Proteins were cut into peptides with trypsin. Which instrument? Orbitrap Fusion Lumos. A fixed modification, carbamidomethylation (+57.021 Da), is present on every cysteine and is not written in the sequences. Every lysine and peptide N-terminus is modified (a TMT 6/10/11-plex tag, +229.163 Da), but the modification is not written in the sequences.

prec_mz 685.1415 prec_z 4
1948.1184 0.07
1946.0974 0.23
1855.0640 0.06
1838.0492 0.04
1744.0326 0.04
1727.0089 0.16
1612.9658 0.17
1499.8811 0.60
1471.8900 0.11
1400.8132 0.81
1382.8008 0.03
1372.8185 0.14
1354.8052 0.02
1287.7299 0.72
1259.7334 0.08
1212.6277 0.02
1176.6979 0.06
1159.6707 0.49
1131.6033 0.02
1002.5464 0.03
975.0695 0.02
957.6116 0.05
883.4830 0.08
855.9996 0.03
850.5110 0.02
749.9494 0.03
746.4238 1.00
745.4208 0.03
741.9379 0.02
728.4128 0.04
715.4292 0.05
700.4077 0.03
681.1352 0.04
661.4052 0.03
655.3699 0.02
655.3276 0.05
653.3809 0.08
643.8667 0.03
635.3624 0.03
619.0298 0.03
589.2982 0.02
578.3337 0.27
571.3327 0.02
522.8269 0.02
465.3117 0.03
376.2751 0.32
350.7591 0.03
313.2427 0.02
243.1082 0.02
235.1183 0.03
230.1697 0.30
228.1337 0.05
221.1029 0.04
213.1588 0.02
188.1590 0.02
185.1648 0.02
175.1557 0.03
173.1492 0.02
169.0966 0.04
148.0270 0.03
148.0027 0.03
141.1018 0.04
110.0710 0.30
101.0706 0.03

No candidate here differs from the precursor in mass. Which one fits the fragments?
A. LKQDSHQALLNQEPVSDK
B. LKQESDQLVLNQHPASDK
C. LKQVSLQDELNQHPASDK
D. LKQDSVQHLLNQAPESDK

Answer: B

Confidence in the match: 99%
Fragment annotation:
101.0706	imm. Q
110.0710	imm. H
141.1018	internal PA-CO
169.0966	internal PA
185.1648	internal LV-CO
213.1588	internal LV
228.1337	internal LN
230.1697	tag ion
235.1183	internal HP
243.1082	internal NQ
350.7591	b2²⁺
376.2751	y1
522.8269	b5²⁺
571.3327	b6-H2O²⁺
578.3337	y3
635.3624	b7-H2O²⁺
728.4128	y5-H2O
741.9379	b9-NH3²⁺
746.4238	y5
883.4830	y6
957.6116	b4
1159.6707	b6
1259.7334	a7
1287.7299	b7
1372.8185	a8
1382.8008	b8-H2O
1400.8132	b8
1471.8900	a9
1499.8811	b9
1612.9658	b10
1727.0089	b11
1838.0492	b12-NH3
1855.0640	b12